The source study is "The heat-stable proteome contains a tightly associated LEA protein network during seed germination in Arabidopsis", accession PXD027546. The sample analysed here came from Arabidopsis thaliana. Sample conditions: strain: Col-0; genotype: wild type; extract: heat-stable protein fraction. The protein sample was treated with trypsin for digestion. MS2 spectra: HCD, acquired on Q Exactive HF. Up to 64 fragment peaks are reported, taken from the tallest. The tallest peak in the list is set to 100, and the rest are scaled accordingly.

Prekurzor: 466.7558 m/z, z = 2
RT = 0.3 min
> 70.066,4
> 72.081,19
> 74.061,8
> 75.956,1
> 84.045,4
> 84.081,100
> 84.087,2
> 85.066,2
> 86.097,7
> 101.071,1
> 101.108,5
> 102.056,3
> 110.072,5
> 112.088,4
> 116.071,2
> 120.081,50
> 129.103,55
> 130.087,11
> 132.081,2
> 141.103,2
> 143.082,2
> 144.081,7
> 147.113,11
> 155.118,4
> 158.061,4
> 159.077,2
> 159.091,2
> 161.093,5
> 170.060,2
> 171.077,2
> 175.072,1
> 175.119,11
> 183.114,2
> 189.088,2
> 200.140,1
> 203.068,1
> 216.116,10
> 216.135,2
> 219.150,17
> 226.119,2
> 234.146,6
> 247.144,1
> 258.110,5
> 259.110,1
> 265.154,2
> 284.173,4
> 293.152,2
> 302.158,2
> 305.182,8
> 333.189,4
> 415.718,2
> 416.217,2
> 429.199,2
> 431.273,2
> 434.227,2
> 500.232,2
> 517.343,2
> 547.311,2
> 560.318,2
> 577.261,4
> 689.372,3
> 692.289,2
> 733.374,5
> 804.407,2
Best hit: KAADLEASK [0.99]
Mods: none | Chemical formula: C39H69N11O15 | Mass error: -0.4 ppm | Source protein: (thale cress) hypothetical protein (At2g44310, A0A178VQV6) | Protein positions: 128-136 | Measured neutral mass: 931.497 Da
Marked peaks:
> 70.066,4 [unassigned]
> 72.081,19 [unassigned]
> 74.061,8 [unassigned]
> 75.956,1 [unassigned]
> 84.045,4 [E-H2O immonium]
> 84.081,100 [K-NH3 immonium]
> 84.087,2 [unassigned]
> 85.066,2 [unassigned]
> 86.097,7 [L/I immonium]
> 101.071,1 [unassigned]
> 101.108,5 [a1]
> 102.056,3 [E immonium]
> 110.072,5 [unassigned]
> 112.088,4 [unassigned]
> 116.071,2 [unassigned]
> 120.081,50 [unassigned]
> 129.103,55 [y1-H2O]
> 130.087,11 [y1-NH3]
> 132.081,2 [unassigned]
> 141.103,2 [unassigned]
> 143.082,2 [unassigned]
> 144.081,7 [unassigned]
> 147.113,11 [y1]
> 155.118,4 [unassigned]
> 158.061,4 [unassigned]
> 159.077,2 [unassigned]
> 159.091,2 [unassigned]
> 161.093,5 [unassigned]
> 170.060,2 [unassigned]
> 171.077,2 [unassigned]
> 175.072,1 [unassigned]
> 175.119,11 [unassigned]
> 183.114,2 [b2-NH3]
> 189.088,2 [unassigned]
> 200.140,1 [b2]
> 203.068,1 [unassigned]
> 216.116,10 [unassigned]
> 216.135,2 [y2-H2O]
> 219.150,17 [unassigned]
> 226.119,2 [unassigned]
> 234.146,6 [y2]
> 247.144,1 [unassigned]
> 258.110,5 [unassigned]
> 259.110,1 [unassigned]
> 265.154,2 [y5-H2O²⁺]
> 284.173,4 [unassigned]
> 293.152,2 [unassigned]
> 302.158,2 [unassigned]
> 305.182,8 [y3]
> 333.189,4 [unassigned]
> 415.718,2 [unassigned]
> 416.217,2 [y4-H2O]
> 429.199,2 [unassigned]
> 431.273,2 [unassigned]
> 434.227,2 [y4]
> 500.232,2 [unassigned]
> 517.343,2 [unassigned]
> 547.311,2 [y5]
> 560.318,2 [unassigned]
> 577.261,4 [unassigned]
> 689.372,3 [unassigned]
> 692.289,2 [unassigned]
> 733.374,5 [y7]
> 804.407,2 [y8]